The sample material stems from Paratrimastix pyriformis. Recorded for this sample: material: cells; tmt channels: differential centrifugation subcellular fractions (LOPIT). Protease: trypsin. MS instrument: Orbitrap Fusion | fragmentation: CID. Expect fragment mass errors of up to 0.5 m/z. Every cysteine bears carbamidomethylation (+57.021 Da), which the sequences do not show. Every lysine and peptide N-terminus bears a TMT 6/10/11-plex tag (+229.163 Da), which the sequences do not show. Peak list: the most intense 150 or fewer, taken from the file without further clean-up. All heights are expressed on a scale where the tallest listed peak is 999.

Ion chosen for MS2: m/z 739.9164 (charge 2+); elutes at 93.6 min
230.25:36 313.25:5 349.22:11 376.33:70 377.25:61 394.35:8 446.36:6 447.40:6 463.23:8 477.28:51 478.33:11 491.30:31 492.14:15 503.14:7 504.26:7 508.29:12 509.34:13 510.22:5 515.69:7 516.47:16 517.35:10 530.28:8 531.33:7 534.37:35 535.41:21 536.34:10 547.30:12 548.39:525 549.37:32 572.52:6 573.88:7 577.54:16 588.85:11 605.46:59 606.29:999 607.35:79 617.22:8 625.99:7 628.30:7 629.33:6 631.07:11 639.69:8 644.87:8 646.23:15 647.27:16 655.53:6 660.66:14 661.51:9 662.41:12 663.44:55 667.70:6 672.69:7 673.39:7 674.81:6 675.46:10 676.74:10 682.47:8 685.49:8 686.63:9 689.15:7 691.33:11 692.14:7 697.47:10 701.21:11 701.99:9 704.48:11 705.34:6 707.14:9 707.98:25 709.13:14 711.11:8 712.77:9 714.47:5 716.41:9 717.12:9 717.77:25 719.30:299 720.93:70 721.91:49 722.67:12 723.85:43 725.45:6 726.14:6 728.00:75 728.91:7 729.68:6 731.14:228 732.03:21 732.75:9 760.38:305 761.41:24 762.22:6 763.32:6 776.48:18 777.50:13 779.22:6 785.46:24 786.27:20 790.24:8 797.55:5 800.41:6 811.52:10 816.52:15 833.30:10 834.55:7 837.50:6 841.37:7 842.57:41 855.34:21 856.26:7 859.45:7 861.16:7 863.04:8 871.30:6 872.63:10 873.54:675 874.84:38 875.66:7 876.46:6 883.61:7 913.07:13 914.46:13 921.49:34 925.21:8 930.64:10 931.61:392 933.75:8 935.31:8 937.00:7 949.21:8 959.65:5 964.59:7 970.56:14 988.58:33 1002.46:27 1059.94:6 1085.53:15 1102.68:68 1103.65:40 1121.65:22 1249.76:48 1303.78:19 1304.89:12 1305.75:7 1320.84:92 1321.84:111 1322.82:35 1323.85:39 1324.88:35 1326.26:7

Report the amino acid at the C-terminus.
The residue is lysine (K).

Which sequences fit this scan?
FNDLPDATK
Conf.: 0.99

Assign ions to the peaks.
376.33 y1, 477.28 y2, 478.33 y2 isotope, 491.30 b2, 548.39 y3, 549.37 y3 isotope, 606.29 b3, 607.35 b3 isotope, 663.44 y4, 719.30 b4, 731.14 p-H2O++, 760.38 y5, 761.41 y5 isotope, 873.54 y6, 931.61 b6, 988.58 y7, 1002.46 b7, 1102.68 y8

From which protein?
Uncharacterized protein (PAPYR_8975, A0ABQ8U9G1), residues 95 to 103.

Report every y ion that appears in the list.
y1, y2, y3, y4, y5, y6, y7 and y8.

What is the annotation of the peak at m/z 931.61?
For m/z 931.61, the assignment is b6: the first 6 residues (FNDLPD), charge 1+.

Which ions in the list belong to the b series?
b2, b3, b4, b6 and b7.